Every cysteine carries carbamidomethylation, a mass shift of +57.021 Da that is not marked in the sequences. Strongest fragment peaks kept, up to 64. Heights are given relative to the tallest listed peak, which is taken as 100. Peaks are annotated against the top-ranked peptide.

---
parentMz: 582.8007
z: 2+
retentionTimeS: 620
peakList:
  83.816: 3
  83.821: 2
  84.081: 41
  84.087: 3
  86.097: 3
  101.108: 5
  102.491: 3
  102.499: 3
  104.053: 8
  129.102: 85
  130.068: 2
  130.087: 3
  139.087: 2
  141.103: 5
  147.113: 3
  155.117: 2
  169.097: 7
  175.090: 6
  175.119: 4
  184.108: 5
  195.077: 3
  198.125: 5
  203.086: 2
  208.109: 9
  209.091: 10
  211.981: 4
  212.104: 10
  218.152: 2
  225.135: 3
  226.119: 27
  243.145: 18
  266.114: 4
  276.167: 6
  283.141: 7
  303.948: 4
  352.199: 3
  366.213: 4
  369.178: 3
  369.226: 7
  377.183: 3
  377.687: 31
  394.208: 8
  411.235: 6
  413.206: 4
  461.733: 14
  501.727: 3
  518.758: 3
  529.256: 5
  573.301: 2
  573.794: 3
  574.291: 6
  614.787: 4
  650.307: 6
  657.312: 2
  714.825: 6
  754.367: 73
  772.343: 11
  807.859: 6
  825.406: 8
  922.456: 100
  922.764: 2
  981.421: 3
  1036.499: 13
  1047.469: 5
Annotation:
- 175.119: y1
- 369.226: y3
- 529.256: y4
- 657.312: y5
- 754.367: y6
- 377.687: y6^2+
- 825.406: y7
- 413.206: y7^2+
- 922.456: y8
- 461.733: y8^2+
- 1036.499: y9
- 518.758: y9^2+
- 243.145: b2
- 411.235: b4
- 352.199: y3-NH3
- 369.178: y6-NH3^2+
- 225.135: b2-H2O
- 226.119: b2-NH3
- 394.208: b4-NH3
- 101.108: a1
- 573.794: precursor-H2O^2+
- 574.291: precursor-NH3^2+
- 141.103: internal PA-CO
- 169.097: internal PA
- 184.108: internal NP-CO
- 212.104: internal NP
- 283.141: internal NPA
- 84.081: immonium K-NH3
Putative peptide: KNPAPQCPPR [near certain, 99%]
Share of listed intensity explained: 64%
From protein: Ryanodine receptor 1 (Ryr1, E9PZQ0)
Residues: 1586-1595
Protein's organism: Mus musculus

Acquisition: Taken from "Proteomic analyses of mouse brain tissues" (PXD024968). The sample comes from Mus musculus. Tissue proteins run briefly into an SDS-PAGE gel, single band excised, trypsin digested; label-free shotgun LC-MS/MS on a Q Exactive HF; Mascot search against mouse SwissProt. Proteins were digested with trypsin. Spectra were recorded on Q Exactive HF using HCD fragmentation.